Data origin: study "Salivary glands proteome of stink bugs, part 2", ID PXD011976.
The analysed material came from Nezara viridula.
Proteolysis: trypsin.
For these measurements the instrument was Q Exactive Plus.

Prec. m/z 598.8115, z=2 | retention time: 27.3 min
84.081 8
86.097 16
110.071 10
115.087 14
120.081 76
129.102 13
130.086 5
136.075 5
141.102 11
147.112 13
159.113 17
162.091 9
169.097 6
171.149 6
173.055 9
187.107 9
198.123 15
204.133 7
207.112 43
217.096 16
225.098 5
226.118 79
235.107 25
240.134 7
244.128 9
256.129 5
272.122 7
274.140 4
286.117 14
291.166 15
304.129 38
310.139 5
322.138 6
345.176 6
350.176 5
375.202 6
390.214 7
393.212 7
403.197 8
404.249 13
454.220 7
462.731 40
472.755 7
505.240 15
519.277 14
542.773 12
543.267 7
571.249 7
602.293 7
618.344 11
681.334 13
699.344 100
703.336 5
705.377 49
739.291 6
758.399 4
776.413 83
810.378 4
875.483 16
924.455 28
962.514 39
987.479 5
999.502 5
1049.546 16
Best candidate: FSSVASVDLSGK, 99%
Modified residues: none
Bonds covered: 11 of 11
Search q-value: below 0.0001
Ion assignments:
84.081: Imm-K-NH3
86.097: Imm-L/I
120.081: Imm-F
129.102: y(1)-H2O
130.086: y(1)-NH3
147.112: y(1)
187.107: y(2)-NH3
204.133: y(2)
207.112: a(2)
217.096: b(2)-H2O
235.107: b(2)
274.140: y(3)-NH3
291.166: y(3)
304.129: b(3)-H2O
322.138: b(3)
345.176: int SSVA
403.197: b(4)-H2O
404.249: y(4)
472.755: y(10)-H2O^2
519.277: y(5)
618.344: y(6)
705.377: y(7)
758.399: y(8)-H2O
776.413: y(8)
875.483: y(9)
962.514: y(10)
1049.546: y(11)